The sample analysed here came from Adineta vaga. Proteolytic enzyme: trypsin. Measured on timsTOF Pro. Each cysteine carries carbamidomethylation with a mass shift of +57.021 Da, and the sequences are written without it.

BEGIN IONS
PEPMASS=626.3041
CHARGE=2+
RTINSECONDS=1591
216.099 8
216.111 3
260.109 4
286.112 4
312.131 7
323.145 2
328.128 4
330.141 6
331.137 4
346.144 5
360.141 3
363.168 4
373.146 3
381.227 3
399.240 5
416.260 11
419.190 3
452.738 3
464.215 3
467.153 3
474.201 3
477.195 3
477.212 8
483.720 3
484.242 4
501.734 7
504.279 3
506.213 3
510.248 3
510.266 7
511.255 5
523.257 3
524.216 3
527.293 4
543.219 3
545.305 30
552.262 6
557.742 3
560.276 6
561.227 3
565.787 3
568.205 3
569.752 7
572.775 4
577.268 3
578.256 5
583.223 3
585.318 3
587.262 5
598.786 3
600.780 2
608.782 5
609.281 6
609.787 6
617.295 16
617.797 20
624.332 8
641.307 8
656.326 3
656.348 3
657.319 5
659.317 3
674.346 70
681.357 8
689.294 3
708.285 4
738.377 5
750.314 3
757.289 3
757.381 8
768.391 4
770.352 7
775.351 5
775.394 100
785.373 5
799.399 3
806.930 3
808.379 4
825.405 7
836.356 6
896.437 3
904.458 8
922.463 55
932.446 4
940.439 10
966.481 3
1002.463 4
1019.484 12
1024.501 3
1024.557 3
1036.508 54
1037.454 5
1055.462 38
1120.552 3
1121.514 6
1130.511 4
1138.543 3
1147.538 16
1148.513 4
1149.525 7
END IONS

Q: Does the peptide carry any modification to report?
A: No, there is none to report.

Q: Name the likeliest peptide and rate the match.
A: NTNFTEEQIR (confidence 99%)

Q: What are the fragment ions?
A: y(3) at 416.260, y(4) at 545.305, y(5) at 674.346, y(6) at 775.394, y(7) at 922.463, y(8) at 1036.508, b(2) at 216.099, b(3) at 330.141, b(4) at 477.212, b(5) at 578.256, y(4)-H2O at 527.293, y(5)-NH3 at 657.319, y(6)-H2O at 757.381, y(7)-H2O at 904.458, y(8)-NH3 at 1019.484, y(8)-NH3++ at 510.248, y(9)-H2O++ at 560.276, b(3)-H2O at 312.131, b(5)-NH3 at 561.227, b(6)-H2O at 689.294, precursor-H2O++ at 617.295, int. TEE at 360.141, int. TNF at 363.168, int. TNFT at 464.215, precursor-H2O++ iso1 at 617.797

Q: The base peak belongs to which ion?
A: That's y(6) at m/z 775.394, in other words the last 6 residues (TEEQIR), charge 1+.

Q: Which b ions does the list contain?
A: b2, b3, b4 and b5.

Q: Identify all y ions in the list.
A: y3, y4, y5, y6, y7 and y8.

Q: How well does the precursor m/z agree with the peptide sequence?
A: A theoretical m/z of 626.3018 puts the error at +3.6 ppm.